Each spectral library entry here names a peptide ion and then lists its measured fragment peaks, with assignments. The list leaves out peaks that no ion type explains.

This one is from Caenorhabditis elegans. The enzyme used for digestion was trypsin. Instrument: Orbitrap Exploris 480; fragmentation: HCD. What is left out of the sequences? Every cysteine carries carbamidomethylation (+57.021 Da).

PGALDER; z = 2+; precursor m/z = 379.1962
127.086:26.8 a2
155.081:22.1 b2
175.118:63.5 y1
226.118:9.9 b3
302.160:11.6 y5++
304.160:59.9 y2
419.188:9.4 y3
532.276:12.9 y4
603.307:19.5 y5
660.327:100.0 y6
Assignment confidence: 99%